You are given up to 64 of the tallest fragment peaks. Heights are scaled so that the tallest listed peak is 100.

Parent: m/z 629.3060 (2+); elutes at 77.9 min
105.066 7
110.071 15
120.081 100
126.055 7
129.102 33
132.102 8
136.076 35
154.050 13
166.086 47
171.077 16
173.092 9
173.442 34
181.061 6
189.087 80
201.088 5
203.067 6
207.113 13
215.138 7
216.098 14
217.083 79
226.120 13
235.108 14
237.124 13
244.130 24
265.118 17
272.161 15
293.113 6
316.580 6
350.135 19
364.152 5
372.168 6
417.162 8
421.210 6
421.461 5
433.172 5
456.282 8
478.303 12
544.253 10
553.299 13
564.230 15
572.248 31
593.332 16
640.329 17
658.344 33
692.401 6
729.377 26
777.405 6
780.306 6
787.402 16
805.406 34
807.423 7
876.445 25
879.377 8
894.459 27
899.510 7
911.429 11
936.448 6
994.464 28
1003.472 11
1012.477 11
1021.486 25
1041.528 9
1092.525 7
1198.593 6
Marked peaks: 166.09 -> y1+ +F | 237.12 -> y2+ +A | 478.30 -> y4+ +KL | 593.33 -> y5+ +D | 692.40 -> y6+ +V | 807.42 -> y7+ +D | 894.46 -> y8+ +S | 1041.53 -> y9+ +F | 217.08 -> b2+ +SE | 364.15 -> b3+ +F | 780.31 -> b7+ | 1021.49 -> b9+ +KL | 1092.53 -> b10+ +A | 876.45 -> y8-H2O+ | 433.17 -> b4-H2O+ | 1003.47 -> b9-H2O+ | 189.09 -> a2+ | 203.07 -> int(SD) | 207.11 -> int(FS-CO) | 235.11 -> int(FS) | 244.13 -> int(DK) | 350.14 -> int(FSD) | 417.16 -> int(SDVD) | 456.28 -> int(VDKL) | 120.08 -> imm F
Proposed peptide: SEFSDVDKLAF
Reliability: 0.99
Mass error: +3.9 ppm | Explained intensity: 51% | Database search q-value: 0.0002 | Taxon: Homo sapiens | Neutral mass: 1256.597 Da | Order not shown by the fragments: S1-E2, K8-L9

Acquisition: This sample is of Homo sapiens origin. No digest: the peptides were measured without adding a protease. Spectra from Orbitrap Fusion.